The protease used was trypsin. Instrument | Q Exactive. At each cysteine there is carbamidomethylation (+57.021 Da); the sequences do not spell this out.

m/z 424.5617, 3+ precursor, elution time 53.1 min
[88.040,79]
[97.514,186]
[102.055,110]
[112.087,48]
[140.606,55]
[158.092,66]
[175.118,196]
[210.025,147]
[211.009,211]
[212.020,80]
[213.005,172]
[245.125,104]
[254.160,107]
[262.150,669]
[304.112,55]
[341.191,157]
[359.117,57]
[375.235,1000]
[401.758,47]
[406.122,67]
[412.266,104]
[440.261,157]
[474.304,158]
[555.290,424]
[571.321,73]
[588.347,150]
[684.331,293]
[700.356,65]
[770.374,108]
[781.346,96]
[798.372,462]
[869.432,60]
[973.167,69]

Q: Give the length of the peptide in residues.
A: It contains 11 residues.

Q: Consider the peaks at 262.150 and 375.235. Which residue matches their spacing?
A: The spacing comes out at 113.085. That corresponds to leucine or isoleucine (L/I), residue mass 113.084.

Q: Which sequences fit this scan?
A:
  RPSVDENVISR	high

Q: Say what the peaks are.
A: 88.040 is Imm-D, 102.055 is Imm-E, 112.087 is Imm-R-NH3, 158.092 is y1-NH3, 175.118 is y1, 245.125 is y2-NH3, 254.160 is b2, 262.150 is y2, 341.191 is b3, 359.117 is internal DEN, 375.235 is y3, 412.266 is a4, 440.261 is b4, 474.304 is y4, 555.290 is b5, 571.321 is y5-NH3, 588.347 is y5, 684.331 is b6, 700.356 is y6-NH3, 770.374 is a7, 781.346 is b7-NH3, 798.372 is b7